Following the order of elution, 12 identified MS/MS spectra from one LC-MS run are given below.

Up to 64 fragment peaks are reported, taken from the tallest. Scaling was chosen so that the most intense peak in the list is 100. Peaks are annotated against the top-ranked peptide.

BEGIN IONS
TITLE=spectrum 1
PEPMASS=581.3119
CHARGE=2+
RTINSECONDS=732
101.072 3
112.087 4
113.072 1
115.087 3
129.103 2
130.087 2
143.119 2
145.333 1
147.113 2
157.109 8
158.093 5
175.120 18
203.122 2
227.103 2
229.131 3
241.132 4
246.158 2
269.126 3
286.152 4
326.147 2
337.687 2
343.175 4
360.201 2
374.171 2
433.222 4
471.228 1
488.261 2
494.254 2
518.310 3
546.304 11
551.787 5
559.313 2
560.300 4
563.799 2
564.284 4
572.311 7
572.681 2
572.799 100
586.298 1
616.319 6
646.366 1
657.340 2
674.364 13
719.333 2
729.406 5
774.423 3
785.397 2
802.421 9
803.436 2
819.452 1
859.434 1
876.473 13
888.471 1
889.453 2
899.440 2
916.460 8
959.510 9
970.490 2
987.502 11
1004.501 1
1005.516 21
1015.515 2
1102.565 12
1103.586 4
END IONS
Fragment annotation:
  101.072 imm. Q
  112.087 imm. R-NH3
  157.109 y1-H2O
  158.093 y1-NH3
  175.120 y1
  229.131 y2-NH3
  246.158 y2
  269.126 b2-NH3
  286.152 b2
  337.687 b5++
  343.175 y3-NH3
  360.201 y3
  433.222 b3
  471.228 y4-NH3
  488.261 y4
  494.254 b8++
  518.310 a4
  546.304 b4
  572.311 precursor-H2O++
  572.799 precursor-NH3++
  616.319 y5
  646.366 a5
  657.340 b5-NH3
  674.364 b5
  729.406 y6
  785.397 b6-NH3
  802.421 b6
  859.434 y7-NH3
  876.473 y7
  888.471 a7
  899.440 b7-NH3
  916.460 b7
  959.510 a8
  970.490 b8-NH3
  987.502 b8
  1005.516 y8
Leading candidate: REFIQQNAR [0.99]
Theoretical neutral mass: 1160.6051 Da; Neutral mass: 1160.609 Da; Order not fixed by the main ion series: none

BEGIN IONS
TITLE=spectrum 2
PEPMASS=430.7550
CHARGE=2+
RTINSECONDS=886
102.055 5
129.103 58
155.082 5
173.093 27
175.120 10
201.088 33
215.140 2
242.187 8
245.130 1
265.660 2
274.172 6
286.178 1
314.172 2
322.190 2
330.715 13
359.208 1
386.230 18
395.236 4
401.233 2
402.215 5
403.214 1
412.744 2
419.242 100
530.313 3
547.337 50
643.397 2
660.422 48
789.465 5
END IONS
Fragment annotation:
  102.055 imm. E
  173.093 a2
  175.120 y1
  201.088 b2
  242.187 internal-IK
  245.130 internal-PF
  265.660 y4-NH3++
  274.172 y4++
  286.178 a3
  314.172 b3
  322.190 y2
  330.715 y5++
  386.230 y6-H2O++
  395.236 y6++
  401.233 y3-H2O
  402.215 y3-NH3
  419.242 y3
  530.313 y4-NH3
  547.337 y4
  643.397 y5-NH3
  660.422 y5
  789.465 y6
Leading candidate: AEIKPFR [0.99]
Theoretical neutral mass: 859.4916 Da; Neutral mass: 859.495 Da; Order not fixed by the main ion series: none

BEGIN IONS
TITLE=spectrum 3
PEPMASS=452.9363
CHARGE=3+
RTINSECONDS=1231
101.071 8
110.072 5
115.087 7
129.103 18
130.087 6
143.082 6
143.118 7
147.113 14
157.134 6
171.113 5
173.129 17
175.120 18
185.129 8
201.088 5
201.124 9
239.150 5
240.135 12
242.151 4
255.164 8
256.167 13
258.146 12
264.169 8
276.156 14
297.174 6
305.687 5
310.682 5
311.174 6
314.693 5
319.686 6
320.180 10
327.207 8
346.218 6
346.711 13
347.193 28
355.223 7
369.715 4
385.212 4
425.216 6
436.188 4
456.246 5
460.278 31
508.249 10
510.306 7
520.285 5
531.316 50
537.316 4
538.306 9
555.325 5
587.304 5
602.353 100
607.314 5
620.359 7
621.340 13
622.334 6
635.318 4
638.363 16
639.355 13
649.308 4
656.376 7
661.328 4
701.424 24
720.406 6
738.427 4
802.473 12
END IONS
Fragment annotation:
  101.071 a1
  115.087 internal-AA-CO
  129.103 y1-H2O
  130.087 y1-NH3
  143.082 internal-AA
  143.118 internal-GL-CO
  147.113 y1
  157.134 internal-AL-CO
  171.113 internal-GL
  173.129 internal-TV-CO
  185.129 internal-AL
  201.088 internal-AE
  201.124 internal-TV
  239.150 b2-H2O
  240.135 b2-NH3
  242.151 internal-VAA
  256.167 internal-AAL
  258.146 y2-H2O
  276.156 y2
  319.686 b6-H2O++
  320.180 b6-NH3++
  347.193 y3
  369.715 b7-NH3++
  385.212 internal-ALAE
  425.216 b4-NH3
  460.278 y4
  531.316 y5
  537.316 b5-H2O
  538.306 b5-NH3
  555.325 b5
  602.353 y6
  638.363 b6-H2O
  639.355 b6-NH3
  656.376 b6
  701.424 y7
  802.473 y8
Leading candidate: QKQGLTVAALAEK [0.99]
Theoretical neutral mass: 1355.7773 Da; Neutral mass: 1355.787 Da; Order not fixed by the main ion series: Q1-L5

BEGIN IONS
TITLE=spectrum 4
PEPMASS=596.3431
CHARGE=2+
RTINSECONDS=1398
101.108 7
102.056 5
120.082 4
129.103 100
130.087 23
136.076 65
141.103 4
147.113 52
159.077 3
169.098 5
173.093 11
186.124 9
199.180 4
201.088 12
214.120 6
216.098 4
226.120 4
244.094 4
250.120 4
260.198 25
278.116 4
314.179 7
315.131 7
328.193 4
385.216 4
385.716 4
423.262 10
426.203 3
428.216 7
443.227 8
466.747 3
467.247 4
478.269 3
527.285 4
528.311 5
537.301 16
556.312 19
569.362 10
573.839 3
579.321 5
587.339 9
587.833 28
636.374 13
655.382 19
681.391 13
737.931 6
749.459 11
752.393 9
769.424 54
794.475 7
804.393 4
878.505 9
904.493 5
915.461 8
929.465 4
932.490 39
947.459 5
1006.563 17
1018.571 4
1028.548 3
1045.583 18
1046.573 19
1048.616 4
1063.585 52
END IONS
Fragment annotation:
  101.108 a1
  102.056 imm. E
  129.103 y1-H2O
  130.087 y1-NH3
  136.076 imm. Y
  147.113 y1
  169.098 b2-NH3
  173.093 internal-AE-CO
  186.124 b2
  201.088 internal-AE
  214.120 internal-VN
  226.120 b3-NH3
  250.120 internal-NY-CO
  260.198 y2
  278.116 internal-NY
  315.131 internal-GGAE
  328.193 b7++
  385.216 b8++
  423.262 y3
  426.203 b5-NH3
  443.227 b5
  466.747 b9++
  467.247 b9++ M+1
  537.301 y4
  556.312 b6
  587.339 precursor-H2O++
  587.833 precursor-NH3++
  636.374 y5
  655.382 b7
  749.459 y6
  752.393 b8-NH3
  769.424 b8
  878.505 y7
  904.493 a9
  915.461 b9-NH3
  932.490 b9
  1006.563 y9
  1028.548 b10-NH3
  1063.585 y10
Leading candidate: KGGAEIVNYLK [0.99]
Theoretical neutral mass: 1190.6659 Da; Neutral mass: 1190.672 Da; Order not fixed by the main ion series: G3-A4

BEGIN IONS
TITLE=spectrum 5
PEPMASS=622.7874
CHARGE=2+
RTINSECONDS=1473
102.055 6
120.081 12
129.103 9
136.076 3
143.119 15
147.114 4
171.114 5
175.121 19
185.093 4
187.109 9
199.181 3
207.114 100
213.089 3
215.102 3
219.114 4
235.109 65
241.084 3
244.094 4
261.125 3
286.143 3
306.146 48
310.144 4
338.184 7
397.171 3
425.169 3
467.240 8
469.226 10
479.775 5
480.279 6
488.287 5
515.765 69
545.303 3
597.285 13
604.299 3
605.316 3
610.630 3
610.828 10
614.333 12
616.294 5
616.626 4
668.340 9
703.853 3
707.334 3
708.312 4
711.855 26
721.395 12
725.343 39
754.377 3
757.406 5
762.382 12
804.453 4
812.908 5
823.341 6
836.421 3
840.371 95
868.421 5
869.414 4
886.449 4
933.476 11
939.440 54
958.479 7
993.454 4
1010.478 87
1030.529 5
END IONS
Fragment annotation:
  120.081 imm. F
  136.076 imm. Y
  143.119 internal-AV-CO
  171.114 internal-AV
  175.121 y1
  207.114 a2
  219.114 internal-FA
  235.109 b2
  244.094 internal-DQ
  286.143 internal-AVD
  306.146 b3
  338.184 y2
  469.226 y3
  597.285 y4
  708.312 y5-NH3
  725.343 y5
  823.341 y6-NH3
  840.371 y6
  939.440 y7
  993.454 y8-NH3
  1010.478 y8
Leading candidate: SFAVDQQMYR [0.90]
Theoretical neutral mass: 1243.5656 Da; Neutral mass: 1243.560 Da; Order not fixed by the main ion series: S1-F2
Likely interfering peptide: DVPPDPIYNSK [z=2] - y1 147.114, b2 215.102, y6 721.395, y7 836.421, y8 933.476, y9 1030.529

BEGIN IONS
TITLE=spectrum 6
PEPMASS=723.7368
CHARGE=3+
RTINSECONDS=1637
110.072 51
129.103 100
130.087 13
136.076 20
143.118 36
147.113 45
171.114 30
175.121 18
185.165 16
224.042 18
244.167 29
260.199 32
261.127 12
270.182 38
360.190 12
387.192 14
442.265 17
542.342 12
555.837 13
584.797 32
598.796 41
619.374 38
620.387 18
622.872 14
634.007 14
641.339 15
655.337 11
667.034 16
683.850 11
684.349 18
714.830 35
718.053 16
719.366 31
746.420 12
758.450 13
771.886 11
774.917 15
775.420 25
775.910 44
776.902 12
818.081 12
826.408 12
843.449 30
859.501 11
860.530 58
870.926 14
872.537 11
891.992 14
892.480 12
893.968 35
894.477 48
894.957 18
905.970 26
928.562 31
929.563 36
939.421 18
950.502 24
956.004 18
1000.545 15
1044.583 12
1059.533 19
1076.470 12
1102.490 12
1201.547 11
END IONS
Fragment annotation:
  110.072 imm. H
  129.103 y1-H2O
  130.087 y1-NH3
  136.076 imm. Y
  143.118 a2
  147.113 y1
  171.114 b2
  260.199 y2
  261.127 internal-PY
  270.182 b3
  360.190 internal-PYV
  555.837 y10++
  598.796 b11++
  619.374 y5
  634.007 y17+++
  655.337 b12++
  667.034 y18+++
  683.850 b13++
  684.349 b13++ M+1
  718.053 precursor-NH3+++
  719.366 b14++
  774.917 y14++
  775.420 y14++ M+1
  775.910 b15++
  843.449 y15++
  860.530 y8
  893.968 y16++
  894.477 y16++ M+1
  905.970 b17++
  950.502 y17++
  1059.533 b10
Leading candidate: GIVLTHGHEDHIGALPYVLK [0.99]
Theoretical neutral mass: 2168.1742 Da; Neutral mass: 2168.189 Da; Order not fixed by the main ion series: G1-I2, G7-D10, P16-Y17

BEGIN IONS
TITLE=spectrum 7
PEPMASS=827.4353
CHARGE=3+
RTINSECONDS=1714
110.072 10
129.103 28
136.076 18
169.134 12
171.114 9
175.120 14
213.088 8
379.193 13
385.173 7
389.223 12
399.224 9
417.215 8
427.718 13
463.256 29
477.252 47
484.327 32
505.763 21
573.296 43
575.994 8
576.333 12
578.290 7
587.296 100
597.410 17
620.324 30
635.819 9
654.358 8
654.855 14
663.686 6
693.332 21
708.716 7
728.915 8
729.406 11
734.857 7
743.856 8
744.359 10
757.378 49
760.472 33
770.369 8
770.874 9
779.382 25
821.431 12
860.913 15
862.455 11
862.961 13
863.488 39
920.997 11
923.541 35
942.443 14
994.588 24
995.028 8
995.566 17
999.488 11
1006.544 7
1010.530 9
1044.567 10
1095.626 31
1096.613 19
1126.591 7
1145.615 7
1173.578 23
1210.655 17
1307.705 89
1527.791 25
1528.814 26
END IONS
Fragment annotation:
  110.072 imm. H
  136.076 imm. Y
  175.120 y1
  213.088 internal-PD
  379.193 b6++
  385.173 internal-PDTA
  417.215 internal-PVGY
  427.718 b7++
  477.252 b8++
  484.327 y4
  505.763 b9++
  578.290 b10-H2O++
  587.296 b10++
  597.410 y5
  620.324 b5
  635.819 b11++
  654.358 y11++
  693.332 b12++
  734.857 b13-H2O++
  743.856 b13++
  744.359 b13++ M+1
  757.378 b6
  760.472 y6
  770.369 b14-H2O++
  770.874 b14-NH3++
  779.382 b14++
  821.431 precursor-H2O+++
  860.913 b15++
  862.455 y15++
  862.961 y15++ M+1
  923.541 y7
  942.443 b16++
  994.588 y8
  1010.530 b9
  1095.626 y9
  1173.578 b10
  1210.655 y10
  1307.705 y11
  1527.791 y13
Leading candidate: RYGKDHPVGYPDTAYYLPVIR [0.99]
Theoretical neutral mass: 2479.2648 Da; Neutral mass: 2479.284 Da; Order not fixed by the main ion series: R1-D5, P18-I20

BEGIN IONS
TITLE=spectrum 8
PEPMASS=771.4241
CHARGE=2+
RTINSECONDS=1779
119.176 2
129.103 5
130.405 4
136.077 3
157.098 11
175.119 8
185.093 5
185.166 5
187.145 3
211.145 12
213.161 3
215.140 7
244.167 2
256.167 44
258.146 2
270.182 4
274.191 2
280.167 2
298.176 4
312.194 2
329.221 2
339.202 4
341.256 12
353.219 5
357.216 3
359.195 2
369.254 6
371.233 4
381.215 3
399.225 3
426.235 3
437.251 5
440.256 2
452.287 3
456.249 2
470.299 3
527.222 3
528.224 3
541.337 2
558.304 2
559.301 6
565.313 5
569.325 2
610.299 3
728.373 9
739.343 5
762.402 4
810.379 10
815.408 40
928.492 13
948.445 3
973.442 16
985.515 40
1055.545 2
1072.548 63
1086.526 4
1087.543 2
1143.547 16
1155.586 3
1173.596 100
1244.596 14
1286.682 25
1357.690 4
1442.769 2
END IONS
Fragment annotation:
  129.103 a2
  136.077 imm. Y
  157.098 b2
  175.119 y1
  185.166 internal-VI-CO
  187.145 internal-IT-CO
  213.161 internal-VI
  215.140 internal-IT
  256.167 b3
  258.146 internal-SGI
  270.182 internal-GVI
  274.191 y2
  341.256 a4
  359.195 internal-ITSG
  369.254 b4
  371.233 internal-GVIT
  437.251 y3
  452.287 b5-H2O
  470.299 b5
  565.313 y4
  728.373 y5
  815.408 y6
  928.492 y7
  985.515 y8
  1072.548 y9
  1155.586 y10-H2O
  1173.596 y10
  1286.682 y11
  1442.769 y13
Leading candidate: VGVITSGISYQYVR [0.99]
Theoretical neutral mass: 1540.8249 Da; Neutral mass: 1540.834 Da; Order not fixed by the main ion series: none
Likely interfering peptide: SPLTGLYAESYAGGR [z=2] - b2 185.093, b3 298.176, b4 399.225, b5 456.249, y6 610.299, y7 739.343, y8 810.379, y9 973.442, y10 1086.526, y11 1143.547, y12 1244.596

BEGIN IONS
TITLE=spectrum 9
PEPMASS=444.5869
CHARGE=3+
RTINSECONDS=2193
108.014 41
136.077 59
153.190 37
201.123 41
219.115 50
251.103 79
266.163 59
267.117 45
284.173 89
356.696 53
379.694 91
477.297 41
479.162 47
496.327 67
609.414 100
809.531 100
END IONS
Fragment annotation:
  136.077 imm. Y
  201.123 a2
  266.163 y2-H2O
  284.173 y2
  496.327 y4
  609.414 y5
  809.531 y7
Leading candidate: LDYMSILVIHK [0.90]
Theoretical neutral mass: 1330.7319 Da; Neutral mass: 1330.739 Da; Order not fixed by the main ion series: L1-M4, S5-I6, V8-I9, H10-K11

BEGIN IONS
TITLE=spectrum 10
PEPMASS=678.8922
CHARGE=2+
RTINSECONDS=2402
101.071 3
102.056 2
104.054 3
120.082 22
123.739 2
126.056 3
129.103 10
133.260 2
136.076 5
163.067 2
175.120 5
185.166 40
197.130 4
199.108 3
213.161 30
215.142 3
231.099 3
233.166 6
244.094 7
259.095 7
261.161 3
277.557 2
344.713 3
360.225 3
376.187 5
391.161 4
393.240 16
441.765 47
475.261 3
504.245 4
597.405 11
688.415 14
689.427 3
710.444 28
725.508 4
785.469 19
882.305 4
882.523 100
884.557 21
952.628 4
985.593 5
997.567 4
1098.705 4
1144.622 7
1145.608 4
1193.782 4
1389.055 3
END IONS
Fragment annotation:
  120.082 imm. F
  175.120 y1
  185.166 a2
  213.161 b2
  233.166 internal-IF-CO
  261.161 internal-IF
  344.713 y6++
  360.225 b3
  376.187 internal-IFD
  393.240 y7++
  441.765 y8++
  475.261 b4
  688.415 y6
  785.469 y7
  882.523 y8
  1144.622 y10
Leading candidate: VIFDPPPGLFVR [0.99]
Theoretical neutral mass: 1355.7602 Da; Neutral mass: 1355.770 Da; Order not fixed by the main ion series: V1-I2, P7-V11

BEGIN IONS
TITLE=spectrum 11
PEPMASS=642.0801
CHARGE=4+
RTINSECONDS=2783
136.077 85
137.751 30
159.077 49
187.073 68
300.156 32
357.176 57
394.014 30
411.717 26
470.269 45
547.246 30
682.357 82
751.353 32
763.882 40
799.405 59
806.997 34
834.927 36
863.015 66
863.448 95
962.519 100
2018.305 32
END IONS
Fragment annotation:
  136.077 imm. Y
  137.751 y3+++
  159.077 a2
  187.073 b2
  300.156 b3
  357.176 b4
  470.269 b5
  682.357 y12++
  763.882 y13++
  799.405 y14++
  834.927 y15++
  863.448 y7
  962.519 y8
Leading candidate: DALGILDQAAAYGNMVVTVDHVHR [0.90]
Theoretical neutral mass: 2564.2806 Da; Neutral mass: 2564.291 Da; Order not fixed by the main ion series: D1-A2, L6-A9, G13-V16, T18-H21, V22-R24

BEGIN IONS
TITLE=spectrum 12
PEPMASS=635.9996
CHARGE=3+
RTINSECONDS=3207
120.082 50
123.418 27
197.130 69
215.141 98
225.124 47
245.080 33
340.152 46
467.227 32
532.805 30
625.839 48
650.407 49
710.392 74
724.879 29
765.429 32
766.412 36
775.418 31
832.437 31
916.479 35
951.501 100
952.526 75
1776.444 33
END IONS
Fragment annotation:
  120.082 imm. F
  215.141 a2
  225.124 b2-H2O
  245.080 internal-DE
  340.152 b3-H2O
  532.805 y8++
  650.407 y5
  710.392 y12++
  765.429 y6
  766.412 y13-NH3++
  832.437 y14++
  951.501 y7
Leading candidate: ELDEGLNAIWDFLSRK [0.90]
Theoretical neutral mass: 1904.9632 Da; Neutral mass: 1904.977 Da; Order not fixed by the main ion series: E1-L2, D3-E4, G5-A8, F12-K16

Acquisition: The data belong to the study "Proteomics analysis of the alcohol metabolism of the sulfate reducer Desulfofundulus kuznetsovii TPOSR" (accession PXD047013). Derived from Desulfofundulus sp. TPOSR. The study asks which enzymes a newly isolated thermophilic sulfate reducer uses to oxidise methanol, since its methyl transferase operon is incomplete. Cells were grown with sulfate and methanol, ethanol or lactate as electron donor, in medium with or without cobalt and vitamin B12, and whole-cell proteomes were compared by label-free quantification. Experimental condition: strain: TPOSR (DSM 110707); genome: GCF_011393055.1; material: cells; treatment: lactate (20 mM) as electron donor; time: mid-exponential phase. Proteolysis was carried out with trypsin. Spectra were acquired by HCD fragmentation; the instrument was Orbitrap Exploris 480.